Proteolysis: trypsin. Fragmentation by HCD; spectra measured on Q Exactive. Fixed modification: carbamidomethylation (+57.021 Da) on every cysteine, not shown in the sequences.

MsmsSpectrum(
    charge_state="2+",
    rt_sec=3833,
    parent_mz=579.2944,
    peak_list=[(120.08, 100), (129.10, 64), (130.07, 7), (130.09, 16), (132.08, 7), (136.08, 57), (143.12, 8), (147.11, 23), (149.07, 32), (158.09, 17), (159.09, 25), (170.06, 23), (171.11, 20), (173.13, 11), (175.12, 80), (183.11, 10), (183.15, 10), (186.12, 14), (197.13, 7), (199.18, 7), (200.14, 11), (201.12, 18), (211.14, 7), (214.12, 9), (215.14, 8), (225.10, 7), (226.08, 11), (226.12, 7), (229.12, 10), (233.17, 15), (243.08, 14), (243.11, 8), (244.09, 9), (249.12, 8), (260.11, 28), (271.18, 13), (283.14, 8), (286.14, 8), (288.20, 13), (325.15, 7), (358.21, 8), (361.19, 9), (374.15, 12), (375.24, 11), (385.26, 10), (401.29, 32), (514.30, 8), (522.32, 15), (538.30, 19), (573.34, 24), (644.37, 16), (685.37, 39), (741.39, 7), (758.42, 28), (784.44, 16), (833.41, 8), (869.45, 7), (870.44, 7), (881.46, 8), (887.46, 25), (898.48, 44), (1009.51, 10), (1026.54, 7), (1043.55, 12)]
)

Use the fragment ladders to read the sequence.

The neutral mass is 1156.574 Da for the 2+ precursor at m/z 579.2944.

y ladder, read from the C-terminal end, beginning with water plus a proton (19.018):
y1 175.12: +156.10 = R
y2 288.20: +113.08 = L/I
y3 375.24: +87.04 = S
y4 538.30: +163.06 = Y
y5 685.37: +147.07 = F
y6 784.44: +99.07 = V
y7 898.48: +114.04 = N
y8 1026.54: +128.06 = Q
From the last y ion to the whole peptide (MH+): 131.04 = M

b series, reading in from the N-terminus, initial value a proton (1.007):
b2 260.11: +259.10 = a gap that fits C(+57.02) + V, or M + Q (order open)
b3 374.15: +114.04 = N

matched_peptide = MQNVFYSLR; calculated_mass = 1156.570 Da. The masses do not tell L from I, so that choice is not read from the ladders.

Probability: 99%
Peaks accounted for:
175.12	y1
288.20	y2
375.24	y3
538.30	y4
685.37	y5
784.44	y6
898.48	y7
1026.54	y8
260.11	b2
374.15	b3
158.09	y1-NH3
271.18	y2-NH3
358.21	y3-NH3
881.46	y7-NH3
1009.51	y8-NH3
243.08	b2-NH3
173.13	internal SL-CO
183.11	internal SL-H2O
186.12	internal NV-CO
201.12	internal SL
214.12	internal NV
243.11	internal QN
361.19	internal NVF
120.08	immonium F
136.08	immonium Y
Further peaks fit a co-eluting peptide: LGVENAGDLLR (2+, m/z 578.82): b2 171.11, y3 401.29, y5 573.34, y6 644.37, y7 758.42, y8 887.46, y10 1043.55